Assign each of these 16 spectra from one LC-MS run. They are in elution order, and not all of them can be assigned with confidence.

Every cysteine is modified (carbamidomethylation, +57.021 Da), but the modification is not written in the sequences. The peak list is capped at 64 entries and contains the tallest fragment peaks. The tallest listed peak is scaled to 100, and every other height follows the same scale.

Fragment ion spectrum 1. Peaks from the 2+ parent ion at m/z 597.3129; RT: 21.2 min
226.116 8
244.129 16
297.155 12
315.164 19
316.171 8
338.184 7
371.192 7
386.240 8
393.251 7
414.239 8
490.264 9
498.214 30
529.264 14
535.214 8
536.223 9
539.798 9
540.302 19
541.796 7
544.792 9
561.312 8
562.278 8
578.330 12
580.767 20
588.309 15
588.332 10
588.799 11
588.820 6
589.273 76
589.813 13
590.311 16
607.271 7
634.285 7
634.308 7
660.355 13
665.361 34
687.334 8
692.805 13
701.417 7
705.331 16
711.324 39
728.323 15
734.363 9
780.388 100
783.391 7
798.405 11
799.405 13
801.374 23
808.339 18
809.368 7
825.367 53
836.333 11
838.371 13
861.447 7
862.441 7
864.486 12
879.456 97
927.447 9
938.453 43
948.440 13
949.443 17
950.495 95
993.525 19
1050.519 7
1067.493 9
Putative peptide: DKAVDSANFVK - 99%
Peak identities: b2-H2O 226.116; b2 244.129; b3-H2O 297.155; b3 315.164; a4 386.240; y3 393.251; b4 414.239; y4-NH3 490.264; b5 529.264; y10^2 539.798; y5 578.330; precursor-H2O^2 588.309; precursor-NH3^2 588.799; y6 665.361; b7 687.334; y7 780.388; b8 801.374; y8-H2O 861.447; y8 879.456; b9 948.440; y9 950.495
Likely also present: AKEYIEQIAK (2+, m/z 596.83): y5 588.332; y6 701.417; y7 864.486; y8 993.525

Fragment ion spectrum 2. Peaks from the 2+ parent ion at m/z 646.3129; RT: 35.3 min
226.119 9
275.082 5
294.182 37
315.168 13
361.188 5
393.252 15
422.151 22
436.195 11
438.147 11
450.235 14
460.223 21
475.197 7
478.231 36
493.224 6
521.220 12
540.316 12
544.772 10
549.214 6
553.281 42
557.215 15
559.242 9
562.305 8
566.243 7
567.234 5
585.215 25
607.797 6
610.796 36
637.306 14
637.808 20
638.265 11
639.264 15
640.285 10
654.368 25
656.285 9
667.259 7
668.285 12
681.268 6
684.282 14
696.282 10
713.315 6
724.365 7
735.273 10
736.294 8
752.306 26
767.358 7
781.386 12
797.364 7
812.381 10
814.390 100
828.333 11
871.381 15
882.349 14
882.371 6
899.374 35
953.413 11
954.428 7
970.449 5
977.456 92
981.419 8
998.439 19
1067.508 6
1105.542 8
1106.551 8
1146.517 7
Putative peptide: ADKYCNFVFK - 99%
Peak identities: CN internal 275.082; y2 294.182; b3 315.168; NFV internal 361.188; y3 393.252; CNF internal 422.151; YCN internal 438.147; a4 450.235; b4-H2O 460.223; b4 478.231; CNFV internal 521.220; y4 540.316; y8-NH3^2 544.772; y8^2 553.281; KYCN internal 566.243; YCNF internal 585.215; y9^2 610.796; precursor-H2O^2 637.306; precursor-NH3^2 637.808; b5 638.265; y5 654.368; b6-NH3 735.273; b6 752.306; y6-NH3 797.364; y6 814.390; a7 871.381; b7-NH3 882.349; b7 899.374; a8 970.449; y7 977.456; b8-NH3 981.419; b8 998.439; y8 1105.542; y8 isotope 1106.551

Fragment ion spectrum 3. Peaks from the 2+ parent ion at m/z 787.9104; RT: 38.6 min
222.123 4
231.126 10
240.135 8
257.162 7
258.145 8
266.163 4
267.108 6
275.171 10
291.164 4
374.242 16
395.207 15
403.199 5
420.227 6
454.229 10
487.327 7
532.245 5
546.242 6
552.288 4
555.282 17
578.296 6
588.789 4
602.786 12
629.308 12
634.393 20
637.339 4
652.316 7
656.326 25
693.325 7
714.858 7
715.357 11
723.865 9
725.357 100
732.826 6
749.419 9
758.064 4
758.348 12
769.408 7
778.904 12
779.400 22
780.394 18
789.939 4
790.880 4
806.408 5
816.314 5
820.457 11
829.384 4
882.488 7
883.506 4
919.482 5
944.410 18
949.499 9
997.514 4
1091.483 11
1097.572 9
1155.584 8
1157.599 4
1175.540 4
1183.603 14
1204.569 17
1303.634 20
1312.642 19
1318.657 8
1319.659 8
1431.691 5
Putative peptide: KQYGTDLLTTYGSK - 99%
Peak identities: b2-NH3 240.135; b2 257.162; y3 291.164; b3-NH3 403.199; b3 420.227; y4 454.229; b10-H2O^2 552.288; y5 555.282; b5 578.296; y6 656.326; b6 693.325; b13^2 714.858; y13-NH3^2 715.357; y13^2 723.865; y7 769.408; precursor-H2O^2 778.904; precursor-NH3^2 779.400; b7 806.408; y8 882.488; b8 919.482; y9 997.514; y11 1155.584; y12 1318.657; y12 isotope 1319.659

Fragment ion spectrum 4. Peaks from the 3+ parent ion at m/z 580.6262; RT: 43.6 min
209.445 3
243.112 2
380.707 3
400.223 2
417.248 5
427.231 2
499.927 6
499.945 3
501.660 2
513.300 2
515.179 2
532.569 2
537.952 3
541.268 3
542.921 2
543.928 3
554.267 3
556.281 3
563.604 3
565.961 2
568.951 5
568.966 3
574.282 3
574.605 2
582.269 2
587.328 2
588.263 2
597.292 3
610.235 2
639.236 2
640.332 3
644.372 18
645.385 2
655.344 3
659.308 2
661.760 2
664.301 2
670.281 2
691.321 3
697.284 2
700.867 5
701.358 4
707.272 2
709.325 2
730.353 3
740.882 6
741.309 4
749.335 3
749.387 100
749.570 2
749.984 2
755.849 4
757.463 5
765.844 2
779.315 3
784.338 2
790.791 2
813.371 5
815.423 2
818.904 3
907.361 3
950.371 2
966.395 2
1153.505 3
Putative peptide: NQPGDRDEALNILER - 90%
Peak identities: b2 243.112; y3-NH3 400.223; y3 417.248; y13^3 499.927; y4-NH3 513.300; y5 644.372; PGDRDE internal 670.281; y12^2 700.867; y13-NH3^2 740.882; y13^2 749.387; y6 757.463; b9-NH3 966.395

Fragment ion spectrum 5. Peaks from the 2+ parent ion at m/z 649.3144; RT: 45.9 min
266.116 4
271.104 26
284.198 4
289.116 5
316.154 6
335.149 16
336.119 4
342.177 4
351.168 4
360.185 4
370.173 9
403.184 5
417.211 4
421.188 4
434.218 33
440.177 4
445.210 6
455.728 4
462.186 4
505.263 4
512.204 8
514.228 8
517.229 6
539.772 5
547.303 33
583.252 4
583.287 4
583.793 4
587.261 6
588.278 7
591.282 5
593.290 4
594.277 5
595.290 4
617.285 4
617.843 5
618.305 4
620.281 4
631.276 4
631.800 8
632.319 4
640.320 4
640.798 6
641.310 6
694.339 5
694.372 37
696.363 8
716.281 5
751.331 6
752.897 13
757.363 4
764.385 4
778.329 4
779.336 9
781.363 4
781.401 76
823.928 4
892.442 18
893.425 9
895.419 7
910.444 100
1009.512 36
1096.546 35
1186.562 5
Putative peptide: NSSVESFIVCR - 99%
Peak identities: b3-H2O 271.104; b3 289.116; SVE internal 316.154; y2 335.149; b4-H2O 370.173; SSVE internal 403.184; y3 434.218; y7^2 455.728; y8^2 505.263; b5 517.229; y9-H2O^2 539.772; y4 547.303; y10-H2O^2 583.287; y10-H2O^2 isotope 583.793; precursor-H2O^2 640.320; precursor-NH3^2 640.798; y5 694.372; b7 751.331; y6-NH3 764.385; y6 781.401; y7-H2O 892.442; y7-NH3 893.425; y7 910.444; y8 1009.512; y9 1096.546

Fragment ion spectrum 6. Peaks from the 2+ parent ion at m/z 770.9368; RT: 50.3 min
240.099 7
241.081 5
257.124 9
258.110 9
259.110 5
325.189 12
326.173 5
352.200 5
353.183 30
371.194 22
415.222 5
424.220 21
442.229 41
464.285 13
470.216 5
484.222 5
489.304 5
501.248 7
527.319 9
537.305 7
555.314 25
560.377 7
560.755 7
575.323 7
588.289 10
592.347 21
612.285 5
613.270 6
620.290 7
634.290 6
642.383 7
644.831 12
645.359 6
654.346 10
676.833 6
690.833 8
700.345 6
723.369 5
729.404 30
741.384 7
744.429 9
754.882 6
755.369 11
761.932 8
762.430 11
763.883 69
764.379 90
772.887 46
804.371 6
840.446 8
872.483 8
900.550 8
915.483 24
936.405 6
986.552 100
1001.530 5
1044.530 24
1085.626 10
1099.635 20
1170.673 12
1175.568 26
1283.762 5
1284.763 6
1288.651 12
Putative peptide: EQLAIPDDVKVSVK - 90%
Peak identities: b2-H2O 240.099; b2-NH3 241.081; b2 258.110; IPD internal 326.173; b3-H2O 353.183; b3 371.194; b4-H2O 424.220; b4 442.229; a5 527.319; b5-H2O 537.305; b5 555.314; y5 560.377; y12^2 642.383; PDDVKV internal 654.346; precursor-H2O^2 761.932; precursor-H2O^2 isotope 762.430; y9 986.552; y10 1099.635; y11 1170.673; y12 1283.762; y12 isotope 1284.763

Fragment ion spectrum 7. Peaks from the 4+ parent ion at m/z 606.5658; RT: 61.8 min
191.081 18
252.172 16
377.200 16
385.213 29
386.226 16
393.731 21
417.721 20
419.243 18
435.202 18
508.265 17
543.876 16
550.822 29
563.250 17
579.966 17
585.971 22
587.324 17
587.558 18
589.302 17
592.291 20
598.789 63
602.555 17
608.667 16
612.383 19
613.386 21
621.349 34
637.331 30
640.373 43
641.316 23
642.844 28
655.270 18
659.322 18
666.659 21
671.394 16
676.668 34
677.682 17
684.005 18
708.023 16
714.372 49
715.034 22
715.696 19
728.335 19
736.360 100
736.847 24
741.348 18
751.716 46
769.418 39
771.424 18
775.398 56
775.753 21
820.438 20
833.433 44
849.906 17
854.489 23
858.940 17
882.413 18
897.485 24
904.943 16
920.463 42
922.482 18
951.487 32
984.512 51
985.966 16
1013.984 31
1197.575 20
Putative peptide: VALLAEKLDHHPEWFNVYNK - 90%
Peak identities: y9^2 598.789; y5 637.331; y18^3 751.716; y19^3 775.398; b14^2 820.438; y13^2 849.906; y14-H2O^2 904.943; y16^2 1013.984

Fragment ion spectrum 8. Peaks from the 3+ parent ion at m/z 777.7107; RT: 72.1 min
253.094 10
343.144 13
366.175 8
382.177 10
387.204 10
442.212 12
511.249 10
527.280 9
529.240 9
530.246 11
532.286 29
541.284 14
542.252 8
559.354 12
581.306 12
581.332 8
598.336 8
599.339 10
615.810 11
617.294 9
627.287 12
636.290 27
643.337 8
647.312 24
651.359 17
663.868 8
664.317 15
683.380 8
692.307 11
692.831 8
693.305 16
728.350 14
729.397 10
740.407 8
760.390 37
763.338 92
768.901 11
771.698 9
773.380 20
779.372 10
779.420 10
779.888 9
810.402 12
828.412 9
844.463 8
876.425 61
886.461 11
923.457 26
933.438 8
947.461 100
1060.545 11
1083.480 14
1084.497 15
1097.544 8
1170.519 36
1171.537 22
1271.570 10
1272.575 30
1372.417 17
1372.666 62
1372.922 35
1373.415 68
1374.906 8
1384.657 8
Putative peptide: HDIYYALALTSCYLDNDRK - 99%
Peak identities: b2 253.094; b3 366.175; b6^2 382.177; b4 529.240; y4 532.286; y8^2 542.252; b10^2 581.306; b11-H2O^2 615.810; y10-H2O^2 627.287; y10^2 636.290; y5 647.312; b5 692.307; y11^2 692.831; y12^2 728.350; y6 760.390; b6 763.338; precursor-H2O^3 771.698; b7 876.425; y7 923.457; b8 947.461; b9 1060.545; y8 1083.480; b18-NH3^2 1084.497; y18^2 1097.544; y9 1170.519; y10 1271.570; y11 1384.657

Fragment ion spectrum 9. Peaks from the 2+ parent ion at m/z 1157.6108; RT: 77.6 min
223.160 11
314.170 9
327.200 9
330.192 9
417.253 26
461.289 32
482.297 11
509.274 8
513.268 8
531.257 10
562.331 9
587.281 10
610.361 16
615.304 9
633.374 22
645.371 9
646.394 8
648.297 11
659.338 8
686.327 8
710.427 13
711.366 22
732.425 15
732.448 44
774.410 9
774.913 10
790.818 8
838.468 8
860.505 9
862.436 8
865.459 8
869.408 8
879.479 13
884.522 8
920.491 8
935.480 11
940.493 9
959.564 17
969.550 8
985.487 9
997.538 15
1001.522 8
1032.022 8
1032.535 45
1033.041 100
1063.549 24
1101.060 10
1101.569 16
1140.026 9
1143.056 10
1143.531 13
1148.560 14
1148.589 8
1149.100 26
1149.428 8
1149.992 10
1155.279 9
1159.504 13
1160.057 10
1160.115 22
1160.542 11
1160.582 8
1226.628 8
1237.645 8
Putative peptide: IHPISAVQIEYSPFSLDIER - 90%
Peak identities: a2 223.160; b3-H2O 330.192; y3 417.253; b4 461.289; y7-NH3 862.436; b17-H2O^2 940.493; b9 959.564; y18^2 1032.535; y18^2 isotope 1033.041; y9 1063.549; y19^2 1101.060; y19^2 isotope 1101.569; precursor-H2O^2 1148.589; precursor-NH3^2 1149.100; y10 1226.628

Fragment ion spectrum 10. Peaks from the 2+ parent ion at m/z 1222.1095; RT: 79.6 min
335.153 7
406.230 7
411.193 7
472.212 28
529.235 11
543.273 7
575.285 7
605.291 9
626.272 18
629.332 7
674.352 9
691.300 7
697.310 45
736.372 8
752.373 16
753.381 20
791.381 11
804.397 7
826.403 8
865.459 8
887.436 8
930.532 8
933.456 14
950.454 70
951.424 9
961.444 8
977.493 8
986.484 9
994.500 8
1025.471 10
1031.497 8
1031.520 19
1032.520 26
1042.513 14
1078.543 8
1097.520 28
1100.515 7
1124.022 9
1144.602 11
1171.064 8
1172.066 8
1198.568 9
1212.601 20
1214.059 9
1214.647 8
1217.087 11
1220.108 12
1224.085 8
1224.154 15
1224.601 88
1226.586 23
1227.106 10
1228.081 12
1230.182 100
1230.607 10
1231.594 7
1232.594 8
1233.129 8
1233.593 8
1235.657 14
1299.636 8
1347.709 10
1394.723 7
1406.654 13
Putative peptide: LQSEFAQQVITTFPGVAYQCR - 99%
Peak identities: y2 335.153; b5 605.291; y4 626.272; y5 697.310; b7 804.397; y8 950.454; b9 1031.520; y9 1097.520; b10 1144.602; y10 1198.568; y11 1299.636

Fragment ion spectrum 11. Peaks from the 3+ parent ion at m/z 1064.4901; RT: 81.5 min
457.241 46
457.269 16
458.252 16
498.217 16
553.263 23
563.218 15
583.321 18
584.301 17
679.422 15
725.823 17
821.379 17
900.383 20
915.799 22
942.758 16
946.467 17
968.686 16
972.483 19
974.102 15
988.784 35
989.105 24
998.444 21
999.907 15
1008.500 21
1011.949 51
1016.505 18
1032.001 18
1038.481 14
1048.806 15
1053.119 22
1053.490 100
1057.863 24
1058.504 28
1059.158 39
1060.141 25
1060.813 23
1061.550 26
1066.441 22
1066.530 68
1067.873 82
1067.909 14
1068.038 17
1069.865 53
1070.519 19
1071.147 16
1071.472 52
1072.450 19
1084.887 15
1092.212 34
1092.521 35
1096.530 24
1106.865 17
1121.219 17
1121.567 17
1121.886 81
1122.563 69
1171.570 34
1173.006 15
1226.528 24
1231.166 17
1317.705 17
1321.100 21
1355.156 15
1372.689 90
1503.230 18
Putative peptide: LDTGELIHEYPPFDDSVHQVCWSFDGK - 60%
Peak identities: b5-H2O 498.217; y5 553.263; y8 998.444; b9 1008.500; b10 1171.570

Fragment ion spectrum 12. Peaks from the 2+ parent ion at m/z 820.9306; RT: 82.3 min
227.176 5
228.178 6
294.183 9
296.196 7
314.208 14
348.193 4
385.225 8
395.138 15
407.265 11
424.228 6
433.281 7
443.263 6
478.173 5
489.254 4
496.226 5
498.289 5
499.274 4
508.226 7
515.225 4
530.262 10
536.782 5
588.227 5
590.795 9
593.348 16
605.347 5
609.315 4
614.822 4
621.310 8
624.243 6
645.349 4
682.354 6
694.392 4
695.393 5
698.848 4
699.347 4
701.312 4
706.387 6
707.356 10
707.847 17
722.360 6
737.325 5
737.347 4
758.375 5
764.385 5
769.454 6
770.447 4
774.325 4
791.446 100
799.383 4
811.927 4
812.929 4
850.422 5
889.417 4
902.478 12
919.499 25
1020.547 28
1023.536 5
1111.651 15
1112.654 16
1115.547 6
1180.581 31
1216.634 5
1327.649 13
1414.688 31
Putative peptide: IISFCTQPTWLFK - 99%
Peak identities: b2 227.176; y2 294.183; b3-H2O 296.196; b3 314.208; ISF internal 348.193; SFC internal 395.138; y3 407.265; b4-H2O 443.263; ISFC internal 508.226; y9^2 590.795; y4 593.348; b5 621.310; y5 694.392; y11-H2O^2 698.848; y11-H2O^2 isotope 699.347; y11^2 707.847; b6 722.360; y12^2 764.385; y6 791.446; precursor-H2O^2 811.927; b7 850.422; y7-NH3 902.478; y7 919.499; y8 1020.547; y9 1180.581; y10 1327.649; y11 1414.688

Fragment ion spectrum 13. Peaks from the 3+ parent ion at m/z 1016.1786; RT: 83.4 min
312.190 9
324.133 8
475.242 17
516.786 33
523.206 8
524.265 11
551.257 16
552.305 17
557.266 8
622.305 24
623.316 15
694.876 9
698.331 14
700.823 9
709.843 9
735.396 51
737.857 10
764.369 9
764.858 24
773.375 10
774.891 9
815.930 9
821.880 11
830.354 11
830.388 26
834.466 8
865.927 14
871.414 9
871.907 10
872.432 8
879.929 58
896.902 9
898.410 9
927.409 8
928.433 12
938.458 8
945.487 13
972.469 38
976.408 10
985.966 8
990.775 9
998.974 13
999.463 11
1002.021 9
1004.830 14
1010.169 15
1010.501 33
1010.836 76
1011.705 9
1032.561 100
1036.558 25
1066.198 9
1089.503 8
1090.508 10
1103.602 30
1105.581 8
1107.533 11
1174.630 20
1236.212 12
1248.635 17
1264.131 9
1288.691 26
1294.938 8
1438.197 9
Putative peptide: LNADHFYDLLNTQNVNAAPTVLFYHR - 99%
Peak identities: ADH internal 324.133; y3 475.242; y8^2 516.786; b5 551.257; y9^2 552.305; y4 622.305; b6 698.331; b12-NH3^2 700.823; y5 735.396; b13-H2O^2 764.369; b13-NH3^2 764.858; b13^2 773.375; b14-NH3^2 821.880; b14^2 830.388; y6 834.466; b15-NH3^2 871.414; b15^2 879.929; b16-NH3^2 928.433; b17^2 972.469; b8 976.408; b18-H2O^2 998.974; b18-NH3^2 999.463; precursor-H2O^3 1010.169; precursor-NH3^3 1010.501; precursor-NH3^3 isotope 1010.836; y8 1032.561; b9 1089.503; b9 isotope 1090.508; y9 1103.602; y10 1174.630; y21^2 1248.635; y11 1288.691

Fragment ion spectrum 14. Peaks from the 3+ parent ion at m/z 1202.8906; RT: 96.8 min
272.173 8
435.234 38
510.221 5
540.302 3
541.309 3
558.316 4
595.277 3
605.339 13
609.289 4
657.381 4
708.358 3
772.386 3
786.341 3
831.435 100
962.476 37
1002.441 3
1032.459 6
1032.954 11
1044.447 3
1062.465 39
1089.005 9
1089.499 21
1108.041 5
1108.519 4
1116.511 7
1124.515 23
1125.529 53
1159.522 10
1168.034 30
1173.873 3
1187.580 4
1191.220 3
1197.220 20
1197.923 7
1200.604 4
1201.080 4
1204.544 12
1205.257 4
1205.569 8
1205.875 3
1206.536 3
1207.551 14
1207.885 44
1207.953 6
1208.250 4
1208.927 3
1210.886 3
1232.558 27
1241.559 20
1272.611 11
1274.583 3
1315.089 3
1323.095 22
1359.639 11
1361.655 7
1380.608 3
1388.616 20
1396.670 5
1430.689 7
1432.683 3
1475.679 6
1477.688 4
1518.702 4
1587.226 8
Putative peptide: EFDRWDNVPPADEVTYELASFYMPEAVYPR - 90%
Peak identities: y2 272.173; y3 435.234; PPADE internal 510.221; y5 605.339; PPADEV internal 609.289; y13^2 772.386; b13^2 786.341; y7 831.435; y8 962.476; b17^2 1032.459; b17^2 isotope 1032.954; b8-H2O 1044.447; b8 1062.465; b18^2 1089.005; b18^2 isotope 1089.499; y9-NH3 1108.519; b19^2 1124.515; y9 1125.529; b9 1159.522; b20^2 1168.034; precursor-NH3^3 1197.220; b21-H2O^2 1232.558; b21^2 1241.559; y10 1272.611; b22^2 1323.095; y11 1359.639; b23^2 1388.616; y12 1430.689

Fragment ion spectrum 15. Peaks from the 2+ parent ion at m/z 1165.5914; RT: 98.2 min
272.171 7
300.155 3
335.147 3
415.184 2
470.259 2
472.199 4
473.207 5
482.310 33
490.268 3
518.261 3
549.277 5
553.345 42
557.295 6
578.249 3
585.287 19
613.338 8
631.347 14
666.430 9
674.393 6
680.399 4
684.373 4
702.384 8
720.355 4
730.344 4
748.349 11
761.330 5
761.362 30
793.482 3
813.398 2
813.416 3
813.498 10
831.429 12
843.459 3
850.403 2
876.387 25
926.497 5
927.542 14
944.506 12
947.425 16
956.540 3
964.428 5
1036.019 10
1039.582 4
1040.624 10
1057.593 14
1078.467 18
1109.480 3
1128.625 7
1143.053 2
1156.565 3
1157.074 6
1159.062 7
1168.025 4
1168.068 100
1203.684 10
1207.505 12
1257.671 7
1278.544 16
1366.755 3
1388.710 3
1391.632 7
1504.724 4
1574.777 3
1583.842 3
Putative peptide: DLADGLYESYYLNFIAPIPR - 99%
Peak identities: y2 272.171; b3 300.155; b4 415.184; b5 472.199; y4 482.310; y5 553.345; a6 557.295; b6 585.287; y6 666.430; a7 720.355; b7-H2O 730.344; b7 748.349; y7 813.498; y8 927.542; b9 964.428; y9 1040.624; b10-H2O 1109.480; precursor-NH3^2 1157.074; y10 1203.684; y11 1366.755

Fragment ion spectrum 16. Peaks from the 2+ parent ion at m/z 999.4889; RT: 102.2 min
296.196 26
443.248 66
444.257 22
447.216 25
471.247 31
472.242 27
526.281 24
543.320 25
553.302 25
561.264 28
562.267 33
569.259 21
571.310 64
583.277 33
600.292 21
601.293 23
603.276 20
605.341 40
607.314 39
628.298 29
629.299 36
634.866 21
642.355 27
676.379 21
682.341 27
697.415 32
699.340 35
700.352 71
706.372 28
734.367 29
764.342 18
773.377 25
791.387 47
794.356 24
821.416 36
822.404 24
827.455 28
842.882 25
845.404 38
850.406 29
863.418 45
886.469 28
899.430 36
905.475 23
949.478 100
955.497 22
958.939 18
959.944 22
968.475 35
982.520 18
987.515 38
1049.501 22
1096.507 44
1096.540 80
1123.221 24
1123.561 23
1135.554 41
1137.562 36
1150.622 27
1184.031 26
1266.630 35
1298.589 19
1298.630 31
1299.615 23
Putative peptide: VTIEGAEYWDSAASLMVR - 99%
Peak identities: b3-H2O 296.196; b4 443.248; b6-H2O 553.302; b6 571.310; y5 605.341; y6 676.379; b7-H2O 682.341; b7 700.352; y15^2 842.882; b8-H2O 845.404; b8 863.418; y16^2 899.430; y9 949.478; b9 1049.501; y10 1135.554; y11 1298.630

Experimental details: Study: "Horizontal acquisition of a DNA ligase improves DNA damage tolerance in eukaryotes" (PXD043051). The origin of the sample is Adineta vaga. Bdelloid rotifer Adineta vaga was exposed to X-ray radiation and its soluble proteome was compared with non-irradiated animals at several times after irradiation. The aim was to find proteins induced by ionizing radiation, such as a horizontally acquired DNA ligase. Sample details: material: whole animal soluble protein extract. Digestion: trypsin. Acquisition was done on timsTOF Pro.